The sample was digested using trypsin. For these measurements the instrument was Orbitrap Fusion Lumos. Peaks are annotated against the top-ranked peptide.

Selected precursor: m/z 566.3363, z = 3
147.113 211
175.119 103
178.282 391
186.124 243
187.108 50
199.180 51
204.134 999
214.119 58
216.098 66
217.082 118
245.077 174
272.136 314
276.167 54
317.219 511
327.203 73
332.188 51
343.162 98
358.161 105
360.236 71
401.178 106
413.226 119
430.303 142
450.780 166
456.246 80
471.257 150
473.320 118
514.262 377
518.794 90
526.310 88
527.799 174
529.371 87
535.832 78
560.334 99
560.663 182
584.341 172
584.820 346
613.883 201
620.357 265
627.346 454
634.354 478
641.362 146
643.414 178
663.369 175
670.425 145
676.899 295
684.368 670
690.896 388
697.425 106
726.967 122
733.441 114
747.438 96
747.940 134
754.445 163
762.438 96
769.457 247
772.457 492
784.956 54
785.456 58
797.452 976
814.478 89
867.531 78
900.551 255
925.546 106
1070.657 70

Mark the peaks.
mz,ion
147.113,y1
204.134,y2
317.219,y3
430.303,y4
529.371,y5
643.414,y6
772.457,y7
900.551,y8
450.780,y8^2
1070.657,y10
535.832,y10^2
272.136,b2
401.178,b3
514.262,b4
627.346,b5
684.368,b6
797.452,b7
925.546,b8
527.799,b9^2
584.820,b10^2
634.354,b11^2
690.896,b12^2
747.438,b13^2
186.124,y2-18
187.108,y2-17
754.445,y7-18
762.438,y14-17^2
518.794,b9-18^2
769.457,a7
560.334,parent-18^3
560.663,parent-17^3
214.119,NV internal
217.082,DE-28 internal
245.077,DE internal
327.203,NVI internal
343.162,ENV internal
358.161,DEL internal
456.246,ENVI internal
471.257,KENV internal
747.940,b13^2+i

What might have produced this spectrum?
RDELLGLKENVIIGK (0.99)

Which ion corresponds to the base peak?
The ion y2 accounts for m/z 204.134: the last 2 residues (GK), charge 1+.